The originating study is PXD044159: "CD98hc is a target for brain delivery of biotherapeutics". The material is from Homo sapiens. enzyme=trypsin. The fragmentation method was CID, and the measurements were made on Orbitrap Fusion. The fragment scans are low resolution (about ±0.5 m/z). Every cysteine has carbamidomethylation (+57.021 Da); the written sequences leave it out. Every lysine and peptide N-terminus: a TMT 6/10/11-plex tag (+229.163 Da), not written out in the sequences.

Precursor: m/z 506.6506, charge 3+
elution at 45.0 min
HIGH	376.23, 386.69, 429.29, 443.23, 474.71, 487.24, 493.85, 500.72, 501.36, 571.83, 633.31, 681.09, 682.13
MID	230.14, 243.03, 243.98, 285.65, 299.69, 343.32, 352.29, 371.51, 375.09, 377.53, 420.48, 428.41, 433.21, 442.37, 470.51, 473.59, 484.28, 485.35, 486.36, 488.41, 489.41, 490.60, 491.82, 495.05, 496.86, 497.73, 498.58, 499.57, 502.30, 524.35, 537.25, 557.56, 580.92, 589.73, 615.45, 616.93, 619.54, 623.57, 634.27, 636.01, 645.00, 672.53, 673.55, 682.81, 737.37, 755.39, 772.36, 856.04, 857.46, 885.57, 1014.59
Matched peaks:
376.23  y1 +K
633.31  y3 +EQ
485.35  b2 +RV
299.69  b3++ +I
343.32  b4++ +S
772.36  b5 +S
386.69  b5++
885.57  b6 +I
443.23  b6++
1014.59  b7 +E
571.83  b8++ +Q
486.36  y2-H2O
500.72  prec-H2O+++
634.27  y3 isotope
Peptide: RVISSIEQK
Confidence: 50%
Runners-up: RVLSSIEQK [50%]
Mass alone cannot separate the I and L versions.